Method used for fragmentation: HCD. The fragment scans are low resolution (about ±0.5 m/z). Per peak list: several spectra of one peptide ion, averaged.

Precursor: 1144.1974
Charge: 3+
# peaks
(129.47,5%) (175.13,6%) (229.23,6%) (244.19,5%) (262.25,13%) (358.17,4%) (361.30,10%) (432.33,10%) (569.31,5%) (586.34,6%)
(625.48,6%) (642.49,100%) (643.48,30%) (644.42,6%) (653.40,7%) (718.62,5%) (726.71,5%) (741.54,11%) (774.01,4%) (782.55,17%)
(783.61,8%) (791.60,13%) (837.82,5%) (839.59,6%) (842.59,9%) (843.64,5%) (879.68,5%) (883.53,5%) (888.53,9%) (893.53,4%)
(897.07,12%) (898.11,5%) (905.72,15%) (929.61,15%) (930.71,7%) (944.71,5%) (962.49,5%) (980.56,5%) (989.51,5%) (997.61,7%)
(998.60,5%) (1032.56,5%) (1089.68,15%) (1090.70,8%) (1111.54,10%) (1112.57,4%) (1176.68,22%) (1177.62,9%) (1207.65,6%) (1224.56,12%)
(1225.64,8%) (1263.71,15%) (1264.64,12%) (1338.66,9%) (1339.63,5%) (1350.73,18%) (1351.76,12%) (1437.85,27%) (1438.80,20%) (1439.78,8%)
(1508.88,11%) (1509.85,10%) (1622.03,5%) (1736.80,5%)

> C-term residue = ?
Arginine (R)

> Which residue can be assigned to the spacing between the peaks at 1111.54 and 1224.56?
Spacing 113.02 -> leucine or isoleucine (L/I), residue mass 113.08.

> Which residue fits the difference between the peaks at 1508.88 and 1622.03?
The gap amounts to 113.15; the matching residue is leucine or isoleucine (L/I) at residue mass 113.08.

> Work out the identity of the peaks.
642.49 -> y6, 643.48 -> y6 iso1, 1437.85 -> y14, 1176.68 -> y11, 1438.80 -> y14 iso1, 1350.73 -> y13, 782.55 -> b15-H2O++ or b8, 1263.71 -> y12, 905.72 -> b17++, 1089.68 -> y10, 929.61 -> y9, 791.60 -> b15++, 262.25 -> y2, 1351.76 -> y13 iso1, 1264.64 -> y12 iso1, 1224.56 -> b12, 741.54 -> y7, 1508.88 -> y15, 1111.54 -> b11, 432.33 -> y4, 1509.85 -> y15 iso1, 361.30 -> y3, 842.59 -> y8, 1177.62 -> y11 iso1, 1338.66 -> b13, 1225.64 -> b12 iso1, 1090.70 -> y10 iso1, 653.40 -> b7, 930.71 -> y9 iso1, 625.48 -> y6-NH3, 1207.65 -> b12-NH3, 175.13 -> y1, 1339.63 -> b13 iso1, 244.19 -> y2-H2O, 883.53 -> b9, 1622.03 -> y16, 843.64 -> y8 iso1, 1736.80 -> y17, 1112.57 -> b11 iso1

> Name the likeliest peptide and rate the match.
AGGSDHQETNNLNNELDLASSSSC(cam)STVPLAVSR (99%)

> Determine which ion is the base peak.
The identity of the m/z 642.49 peak is y6: the last 6 residues (PLAVSR), charge 1+.

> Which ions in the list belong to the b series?
b7, b9, b11, b12, b13, b15 and b17.

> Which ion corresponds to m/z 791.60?
The peak at m/z 791.60 comes from b15++, that is, the first 15 residues (AGGSDHQETNNLNNE), charge 2+.